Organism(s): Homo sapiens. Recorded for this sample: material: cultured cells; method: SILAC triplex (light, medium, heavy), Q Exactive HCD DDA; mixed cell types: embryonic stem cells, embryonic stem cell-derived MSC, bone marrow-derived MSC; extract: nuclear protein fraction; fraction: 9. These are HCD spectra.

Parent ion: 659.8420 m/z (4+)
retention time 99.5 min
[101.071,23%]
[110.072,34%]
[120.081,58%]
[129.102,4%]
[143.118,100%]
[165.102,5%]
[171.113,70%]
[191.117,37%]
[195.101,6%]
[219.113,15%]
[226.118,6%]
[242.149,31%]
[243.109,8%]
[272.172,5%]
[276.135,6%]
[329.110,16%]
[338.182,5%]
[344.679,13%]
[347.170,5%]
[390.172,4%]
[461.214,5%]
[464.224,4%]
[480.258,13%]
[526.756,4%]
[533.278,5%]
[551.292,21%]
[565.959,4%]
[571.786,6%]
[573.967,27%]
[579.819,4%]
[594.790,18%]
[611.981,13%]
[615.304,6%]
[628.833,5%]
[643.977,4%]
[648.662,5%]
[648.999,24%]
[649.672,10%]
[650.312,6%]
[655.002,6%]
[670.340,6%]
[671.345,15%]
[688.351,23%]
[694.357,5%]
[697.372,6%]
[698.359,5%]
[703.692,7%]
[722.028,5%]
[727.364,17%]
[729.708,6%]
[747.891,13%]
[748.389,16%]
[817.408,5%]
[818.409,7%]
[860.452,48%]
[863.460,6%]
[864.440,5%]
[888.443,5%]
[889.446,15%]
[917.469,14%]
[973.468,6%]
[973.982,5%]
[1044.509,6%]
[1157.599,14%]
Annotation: 338.182 y2 +YR | 480.258 y4 +AA | 551.292 y5 +A | 688.351 y6 +H | 344.679 y6 2+ | 1044.509 y9 +ENL | 1157.599 y10 +I | 628.833 y11 2+ +V | 697.372 y12 2+ +H | 747.891 y13 2+ +T | 860.452 y15 2+ +PQ | 573.967 y15 3+ | 917.469 y16 2+ +N | 611.981 y16 3+ | 703.692 y18 3+ +FQ | 727.364 y19 3+ +A | 571.786 b10 2+ | 242.149 internal AVA | 347.170 internal AFQ | 461.214 internal AFQN | 464.224 internal PQTH | 101.071 Q immonium | 110.072 H immonium | 120.081 F immonium | 748.389 y13 2+ isotope
Peptide call: (carb)-DKAVAFQNPQTHVIENLHAAAYR, probability 99%
Formula: C116H178N36O35
Protein's organism: Homo sapiens
Measured neutral mass: 2635.339 Da